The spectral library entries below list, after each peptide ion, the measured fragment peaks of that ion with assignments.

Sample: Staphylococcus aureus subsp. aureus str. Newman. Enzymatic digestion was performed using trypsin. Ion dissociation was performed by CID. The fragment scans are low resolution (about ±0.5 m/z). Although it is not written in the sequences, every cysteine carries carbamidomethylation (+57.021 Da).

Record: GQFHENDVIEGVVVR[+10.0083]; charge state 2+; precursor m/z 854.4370
383.30 9 (y3) | 427.34 11 | 458.17 10 | 470.33 9 (b4) | 539.40 32 (y5) | 540.36 19 | 599.37 16 (b5) | 615.37 10
641.49 15 | 657.37 9 | 668.52 22 (y6) | 669.58 12 (y6 13C) | 674.48 11 | 688.66 67 (y12++) | 697.53 9 | 716.13 10
725.24 32 | 728.41 63 | 734.16 23 | 739.46 11 | 740.71 11 | 756.69 11 | 762.17 62 (y13++) | 763.20 11
767.71 11 | 770.17 14 | 776.89 14 | 781.65 44 (y7) | 785.54 10 | 790.65 13 | 798.45 23 | 802.74 12
821.51 9 | 822.60 10 | 823.70 11 | 827.57 26 | 828.55 37 (b7) | 832.75 18 | 837.16 100 | 838.40 13
845.75 39 (prec-H2O++) | 880.64 24 (y8) | 914.62 56 | 923.65 12 | 924.60 11 | 995.66 33 (y9) | 996.73 16 (y9 13C) | 1040.44 14 (b9)
1041.62 10 (b9 13C) | 1077.70 66 | 1109.71 53 (y10) | 1110.69 26 (y10 13C) | 1169.58 11 (b10) | 1170.67 10 | 1206.77 40 | 1209.88 9
1220.75 9 (y11-H2O) | 1238.74 47 (y11) | 1239.86 23 (y11 13C) | 1328.92 9 | 1353.83 17 | 1375.82 14 (y12) | 1448.85 18 | 1449.92 11
Chance of being right: 99%

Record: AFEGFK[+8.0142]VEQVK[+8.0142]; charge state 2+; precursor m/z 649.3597
191.10 12 | 219.04 16 | 254.17 9 (y2) | 364.39 10 (y3-H2O) | 365.43 11 | 382.39 9 (y3) | 385.36 9 | 413.36 8
475.75 50 (y8++) | 476.45 9 | 479.34 21 | 486.37 14 | 493.45 13 | 507.32 9 | 511.36 40 (y4) | 512.47 11 (y4 13C)
524.30 15 (a5) | 531.32 80 | 533.98 17 | 540.33 100 (y9++) | 552.33 14 (b5) | 556.47 9 | 557.39 11 | 592.46 15 (y5-H2O)
601.59 9 | 610.48 58 (y5) | 613.88 75 (y10++) | 628.57 46 | 631.56 49 | 632.35 11 | 637.02 11 | 640.25 87 (prec-H2O++)
640.88 14 | 658.41 12 | 697.45 8 | 741.18 29 | 745.62 17 | 746.58 73 (y6) | 768.58 10 | 769.64 12
786.51 37 | 787.52 21 | 794.55 8 | 796.53 17 | 801.66 9 | 822.68 54 | 872.25 57 | 873.07 12
885.51 31 | 892.72 10 | 893.65 22 (y7) | 916.57 26 (b8) | 925.67 10 | 930.54 15 | 949.62 16 | 950.67 91 (y8)
951.67 10 (y8 13C) | 998.68 13 | 1044.64 36 (b9) | 1045.67 9 (b9 13C) | 1061.69 9 (y9-H2O) | 1079.73 49 (y9) | 1143.70 41 (b10) | 1144.65 10 (b10 13C)
Chance of being right: 99%

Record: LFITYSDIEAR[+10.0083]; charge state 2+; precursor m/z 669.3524
233.12 14 (a2) | 256.24 4 (y2) | 261.15 26 (b2) | 374.28 15 (b3) | 385.26 9 (y3) | 457.44 5 (b4-H2O) | 475.30 17 (b4) | 498.44 8 (y4)
507.37 6 | 530.28 10 | 539.40 15 (y9++) | 553.49 4 | 565.34 3 | 567.59 4 | 576.73 3 | 578.46 4
583.82 5 | 589.99 5 | 595.70 3 | 598.49 4 | 610.53 5 | 612.65 8 | 613.43 13 (y5) | 620.37 19 (b5-H2O)
638.31 24 (b5) | 647.35 21 | 648.22 4 | 651.28 20 | 652.42 6 | 654.58 5 | 655.55 4 | 656.75 5
657.41 8 | 660.20 38 (prec-H2O++) | 694.72 6 | 699.47 7 | 700.44 68 (y6) | 707.65 5 | 725.57 4 (b6) | 742.61 5
752.69 4 | 786.27 5 | 802.64 4 | 805.79 6 | 811.07 4 | 822.51 6 (b7-H2O) | 836.74 6 | 840.57 6 (b7)
851.84 4 | 862.47 4 | 863.54 61 (y7) | 884.97 12 | 896.78 5 | 908.72 5 | 935.56 4 (b8-H2O) | 940.50 9
946.53 5 (y8-H2O) | 953.53 5 (b8) | 963.59 6 | 964.56 100 (y8) | 1059.64 4 (y9-H2O) | 1076.85 5 | 1077.68 67 (y9) | 1082.65 4 (b9)
Chance of being right: 99%